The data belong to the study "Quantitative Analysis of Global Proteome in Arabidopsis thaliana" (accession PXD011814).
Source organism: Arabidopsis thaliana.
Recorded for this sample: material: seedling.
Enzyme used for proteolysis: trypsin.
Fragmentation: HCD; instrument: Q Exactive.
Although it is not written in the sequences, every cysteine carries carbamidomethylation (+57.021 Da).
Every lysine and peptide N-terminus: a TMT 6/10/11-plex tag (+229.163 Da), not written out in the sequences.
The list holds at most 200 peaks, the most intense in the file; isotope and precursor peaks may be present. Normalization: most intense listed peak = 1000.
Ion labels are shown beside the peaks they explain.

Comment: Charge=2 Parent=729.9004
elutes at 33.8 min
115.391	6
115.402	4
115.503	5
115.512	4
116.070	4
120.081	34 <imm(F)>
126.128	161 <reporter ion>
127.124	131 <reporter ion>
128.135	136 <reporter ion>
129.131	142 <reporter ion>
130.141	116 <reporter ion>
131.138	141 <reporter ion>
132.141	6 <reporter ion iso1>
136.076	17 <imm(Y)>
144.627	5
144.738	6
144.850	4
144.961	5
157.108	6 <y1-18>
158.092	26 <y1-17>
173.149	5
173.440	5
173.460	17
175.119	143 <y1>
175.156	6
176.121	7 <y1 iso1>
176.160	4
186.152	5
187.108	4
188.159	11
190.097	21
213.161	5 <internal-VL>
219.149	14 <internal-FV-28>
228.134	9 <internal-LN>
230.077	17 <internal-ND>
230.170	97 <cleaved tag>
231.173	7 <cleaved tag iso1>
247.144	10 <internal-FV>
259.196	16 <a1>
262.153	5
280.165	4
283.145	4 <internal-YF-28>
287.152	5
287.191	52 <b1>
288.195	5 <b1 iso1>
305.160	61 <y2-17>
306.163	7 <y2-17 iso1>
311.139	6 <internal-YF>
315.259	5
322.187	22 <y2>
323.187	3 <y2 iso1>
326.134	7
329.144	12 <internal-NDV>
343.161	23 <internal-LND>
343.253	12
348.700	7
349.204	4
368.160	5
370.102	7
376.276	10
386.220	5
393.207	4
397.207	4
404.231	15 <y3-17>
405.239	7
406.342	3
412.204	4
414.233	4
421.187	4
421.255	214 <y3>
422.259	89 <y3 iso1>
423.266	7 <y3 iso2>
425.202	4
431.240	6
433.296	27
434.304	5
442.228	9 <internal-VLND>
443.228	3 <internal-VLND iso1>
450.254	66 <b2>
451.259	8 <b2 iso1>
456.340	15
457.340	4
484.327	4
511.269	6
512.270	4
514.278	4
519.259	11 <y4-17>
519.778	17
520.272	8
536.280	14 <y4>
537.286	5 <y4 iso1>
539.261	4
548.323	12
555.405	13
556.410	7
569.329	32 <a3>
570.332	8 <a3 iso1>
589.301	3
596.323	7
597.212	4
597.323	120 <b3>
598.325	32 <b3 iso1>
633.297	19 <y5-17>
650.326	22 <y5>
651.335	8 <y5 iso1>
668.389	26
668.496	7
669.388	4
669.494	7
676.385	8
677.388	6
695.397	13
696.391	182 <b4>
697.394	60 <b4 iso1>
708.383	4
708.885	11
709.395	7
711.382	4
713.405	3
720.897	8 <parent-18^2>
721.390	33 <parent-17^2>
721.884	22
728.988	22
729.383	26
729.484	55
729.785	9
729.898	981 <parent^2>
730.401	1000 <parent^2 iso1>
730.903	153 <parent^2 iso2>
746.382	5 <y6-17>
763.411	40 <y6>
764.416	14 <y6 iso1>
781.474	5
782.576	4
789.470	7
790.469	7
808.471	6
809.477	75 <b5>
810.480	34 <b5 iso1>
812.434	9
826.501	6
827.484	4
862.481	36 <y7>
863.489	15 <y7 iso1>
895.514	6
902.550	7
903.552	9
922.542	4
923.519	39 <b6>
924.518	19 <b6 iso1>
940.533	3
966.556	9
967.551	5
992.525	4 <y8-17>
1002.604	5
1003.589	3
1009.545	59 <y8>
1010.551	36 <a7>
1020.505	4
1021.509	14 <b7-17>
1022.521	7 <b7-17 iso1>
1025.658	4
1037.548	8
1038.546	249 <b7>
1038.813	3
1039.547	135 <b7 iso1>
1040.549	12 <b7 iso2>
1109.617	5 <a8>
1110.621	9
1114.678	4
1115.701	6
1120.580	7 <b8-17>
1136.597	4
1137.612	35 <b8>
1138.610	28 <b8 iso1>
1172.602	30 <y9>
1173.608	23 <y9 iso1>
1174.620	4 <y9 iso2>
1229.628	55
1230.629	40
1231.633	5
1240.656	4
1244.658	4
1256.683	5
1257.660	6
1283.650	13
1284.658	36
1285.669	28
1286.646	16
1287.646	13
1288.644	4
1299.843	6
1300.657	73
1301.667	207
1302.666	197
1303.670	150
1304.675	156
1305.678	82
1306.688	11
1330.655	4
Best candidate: GYFVLNDVFR
Estimated probability: 99%
Chemical formula: C67[13C]4H104N15[15N]O17; Theoretical neutral mass: 1457.7870 Da; Precursor error: -0.5 ppm; Explained intensity: 74%; Bonds covered: 9 of 9; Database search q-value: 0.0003; Order not fixed by the main ion series: none